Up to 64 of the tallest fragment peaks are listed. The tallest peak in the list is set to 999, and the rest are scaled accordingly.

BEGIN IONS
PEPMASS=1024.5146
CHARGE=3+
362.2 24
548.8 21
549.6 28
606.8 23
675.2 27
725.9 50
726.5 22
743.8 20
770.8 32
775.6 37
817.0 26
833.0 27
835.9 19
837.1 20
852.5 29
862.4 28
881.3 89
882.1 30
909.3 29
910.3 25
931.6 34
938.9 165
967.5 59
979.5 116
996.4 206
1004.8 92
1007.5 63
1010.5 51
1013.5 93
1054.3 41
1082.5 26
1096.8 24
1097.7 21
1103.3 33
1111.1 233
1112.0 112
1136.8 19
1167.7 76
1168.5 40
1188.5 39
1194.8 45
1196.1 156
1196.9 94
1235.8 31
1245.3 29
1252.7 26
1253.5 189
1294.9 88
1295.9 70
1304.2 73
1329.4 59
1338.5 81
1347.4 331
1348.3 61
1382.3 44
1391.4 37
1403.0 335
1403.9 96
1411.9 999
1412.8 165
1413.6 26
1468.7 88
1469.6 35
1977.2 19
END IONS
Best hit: HIESTNGINDDDVIVTHDAVRPFLTHR, probable
PTMs: none; Calculated mass: 3070.5221 Da; Mass error: -0.0 ppm; Backbone bonds with an ion: 4 of 26; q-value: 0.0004; Protein: Ribitol-5-phosphate cytidylyltransferase 1 (tarI1, Q99WW8); Organism: Staphylococcus aureus; Observed mass: 3070.522 Da
Marked peaks: 862.4 -> b16++; 909.3 -> y7-NH3+; 938.9 -> y16++; 979.5 -> b18-H2O++; 996.4 -> y17++; 1196.1 -> b11+; 1196.9 -> b11+ isotope; 1252.7 -> y22++

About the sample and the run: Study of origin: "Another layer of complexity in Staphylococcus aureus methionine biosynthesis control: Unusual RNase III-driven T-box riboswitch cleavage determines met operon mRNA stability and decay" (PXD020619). The sample was prepared from Staphylococcus aureus subsp. aureus str. Newman. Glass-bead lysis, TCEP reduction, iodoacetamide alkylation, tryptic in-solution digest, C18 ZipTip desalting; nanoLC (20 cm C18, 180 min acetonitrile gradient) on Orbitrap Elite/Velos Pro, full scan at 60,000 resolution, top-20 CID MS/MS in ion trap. Experimental condition: strain: Newman; material: cells; medium: chemically defined medium without methionine; treatment: methionine addition after methionine deprivation; dose: 10 mM methionine. The digestion used trypsin. The fragment scans are low resolution (about ±0.5 m/z).